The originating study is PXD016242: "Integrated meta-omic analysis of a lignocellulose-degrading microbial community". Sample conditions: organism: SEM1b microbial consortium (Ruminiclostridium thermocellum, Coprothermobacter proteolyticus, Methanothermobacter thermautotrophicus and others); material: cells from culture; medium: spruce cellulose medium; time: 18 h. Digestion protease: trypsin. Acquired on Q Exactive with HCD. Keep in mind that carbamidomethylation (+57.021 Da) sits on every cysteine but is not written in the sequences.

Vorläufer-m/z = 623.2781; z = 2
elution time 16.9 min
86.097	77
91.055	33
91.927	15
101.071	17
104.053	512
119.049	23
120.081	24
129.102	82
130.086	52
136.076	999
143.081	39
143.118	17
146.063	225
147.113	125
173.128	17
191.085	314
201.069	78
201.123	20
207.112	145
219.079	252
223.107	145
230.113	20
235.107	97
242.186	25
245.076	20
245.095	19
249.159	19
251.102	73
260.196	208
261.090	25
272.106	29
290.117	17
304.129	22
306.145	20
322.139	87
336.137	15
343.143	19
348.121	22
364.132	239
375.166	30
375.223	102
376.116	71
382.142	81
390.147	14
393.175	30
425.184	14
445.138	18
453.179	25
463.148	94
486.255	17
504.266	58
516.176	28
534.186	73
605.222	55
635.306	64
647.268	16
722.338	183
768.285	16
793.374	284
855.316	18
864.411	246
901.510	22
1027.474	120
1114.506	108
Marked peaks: 147.113 is y1 +K; 260.196 is y2 +I; 375.223 is y3 +D; 504.266 is y4 +E; 635.306 is y5 +M; 722.338 is y6 +S; 793.374 is y7 +A; 864.411 is y8 +A; 1027.474 is y9 +Y; 1114.506 is y10 +S; 219.079 is b2 +MS; 382.142 is b3 +Y; 453.179 is b4 +A; 129.102 is y1-H2O; 130.086 is y1-NH3; 242.186 is y2-H2O; 486.255 is y4-H2O; 201.069 is b2-H2O; 364.132 is b3-H2O; 191.085 is a2; 425.184 is a4; 143.081 is internal-AA; 207.112 is internal-YA-CO; 223.107 is internal-SY-CO; 230.113 is internal-AAS; 235.107 is internal-YA; 245.076 is internal-ED; 251.102 is internal-SY; 261.090 is internal-ME; 272.106 is internal-ASM-H2O; 290.117 is internal-ASM; 304.129 is internal-SYA-H2O; 306.145 is internal-YAA; 322.139 is internal-SYA; 348.121 is internal-SME; 376.116 is internal-MED; 393.175 is internal-SYAA; 463.148 is internal-SMED; 86.097 is immonium L/I; 104.053 is immonium M; 136.076 is immonium Y
Peptide candidates:
1. MSYAASMEDIK	almost certain
Mods: none | Calculated monoisotopic mass: 1244.5417 Da | Precursor error: -0.1 ppm | Matched intensity: 87% | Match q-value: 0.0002 | Protein match: Aminotransferase (COPRO5265_1194, B5Y9Q5) | Precursor neutral mass: 1244.542 Da | Residues the ladder does not order: none